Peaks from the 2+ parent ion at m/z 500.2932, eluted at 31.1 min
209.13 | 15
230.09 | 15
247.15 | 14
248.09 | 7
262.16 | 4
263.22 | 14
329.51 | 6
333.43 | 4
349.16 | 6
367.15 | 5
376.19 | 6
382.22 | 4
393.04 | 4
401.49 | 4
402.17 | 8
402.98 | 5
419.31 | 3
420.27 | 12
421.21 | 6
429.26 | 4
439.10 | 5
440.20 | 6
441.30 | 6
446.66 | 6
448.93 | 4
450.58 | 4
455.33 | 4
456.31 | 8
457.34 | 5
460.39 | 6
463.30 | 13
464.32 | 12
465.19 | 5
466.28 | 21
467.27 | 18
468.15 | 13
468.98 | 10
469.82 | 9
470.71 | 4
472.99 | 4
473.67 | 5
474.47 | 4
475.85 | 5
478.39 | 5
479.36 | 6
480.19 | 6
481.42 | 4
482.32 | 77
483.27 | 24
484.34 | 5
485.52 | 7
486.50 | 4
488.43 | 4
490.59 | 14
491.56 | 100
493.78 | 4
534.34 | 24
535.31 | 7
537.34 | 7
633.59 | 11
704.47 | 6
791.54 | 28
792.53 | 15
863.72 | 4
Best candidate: HASAVASK(tmt)
Probability correct: 99%
Calculated monoisotopic mass: 998.5712 Da | Error: +0.7 ppm | Share of listed intensity explained: 38% | Bonds covered: 5 of 7 | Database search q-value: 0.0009 | Source protein: FMR1-interacting protein NUFIP2 (NUFIP2, Q7Z417) | Position in protein: 323-330 | Protein's organism: Homo sapiens | Neutral mass: 998.572 Da
What each peak is:
209.13 | 15 b2
230.09 | 15 unknown
247.15 | 14 unknown
248.09 | 7 unknown
262.16 | 4 unknown
263.22 | 14 unknown
329.51 | 6 unknown
333.43 | 4 unknown
349.16 | 6 b4-H2O
367.15 | 5 b4
376.19 | 6 unknown
382.22 | 4 unknown
393.04 | 4 unknown
401.49 | 4 unknown
402.17 | 8 unknown
402.98 | 5 unknown
419.31 | 3 unknown
420.27 | 12 unknown
421.21 | 6 unknown
429.26 | 4 unknown
439.10 | 5 unknown
440.20 | 6 unknown
441.30 | 6 unknown
446.66 | 6 unknown
448.93 | 4 unknown
450.58 | 4 unknown
455.33 | 4 unknown
456.31 | 8 unknown
457.34 | 5 unknown
460.39 | 6 unknown
463.30 | 13 y2
464.32 | 12 unknown
465.19 | 5 unknown
466.28 | 21 b5
467.27 | 18 unknown
468.15 | 13 unknown
468.98 | 10 unknown
469.82 | 9 unknown
470.71 | 4 unknown
472.99 | 4 unknown
473.67 | 5 unknown
474.47 | 4 unknown
475.85 | 5 unknown
478.39 | 5 unknown
479.36 | 6 unknown
480.19 | 6 unknown
481.42 | 4 unknown
482.32 | 77 unknown
483.27 | 24 unknown
484.34 | 5 unknown
485.52 | 7 unknown
486.50 | 4 unknown
488.43 | 4 unknown
490.59 | 14 unknown
491.56 | 100 parent-H2O++
493.78 | 4 unknown
534.34 | 24 y3
535.31 | 7 y3 isotope
537.34 | 7 b6
633.59 | 11 y4
704.47 | 6 y5
791.54 | 28 y6
792.53 | 15 y6 isotope
863.72 | 4 unknown

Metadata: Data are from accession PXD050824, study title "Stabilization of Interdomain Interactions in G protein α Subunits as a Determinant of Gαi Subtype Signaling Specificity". Source organism: Homo sapiens. Digest: trypsin. The fragmentation method was CID, and the measurements were made on Orbitrap Fusion. Fragment masses are of low resolution, good to about 0.5 m/z.